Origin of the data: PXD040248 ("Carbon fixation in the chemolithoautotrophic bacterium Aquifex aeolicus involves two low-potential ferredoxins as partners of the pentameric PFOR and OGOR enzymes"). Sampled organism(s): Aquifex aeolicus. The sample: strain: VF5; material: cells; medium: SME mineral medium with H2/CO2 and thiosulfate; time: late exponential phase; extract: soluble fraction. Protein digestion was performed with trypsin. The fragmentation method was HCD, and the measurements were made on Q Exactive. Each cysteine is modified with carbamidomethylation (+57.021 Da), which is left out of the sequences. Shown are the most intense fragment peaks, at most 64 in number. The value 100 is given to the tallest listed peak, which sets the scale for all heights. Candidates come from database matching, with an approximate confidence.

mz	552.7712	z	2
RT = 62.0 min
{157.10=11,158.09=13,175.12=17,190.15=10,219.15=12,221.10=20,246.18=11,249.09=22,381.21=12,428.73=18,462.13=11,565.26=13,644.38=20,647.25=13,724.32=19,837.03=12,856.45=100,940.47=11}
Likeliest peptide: M[Oxidation]TPDQVLER
Probability: 0.90
Chemical formula: C45H77N13O17S
Precursor mass error: -0.2 ppm
Bond coverage: 3 of 8
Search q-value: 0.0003
Interpreted peaks: y7 at 856.45 | b2 at 249.09 | a2 at 221.10 | y5 at 644.38 | y7++ at 428.73 | y1 at 175.12 | y1-NH3 at 158.09 | y8-NH3 at 940.47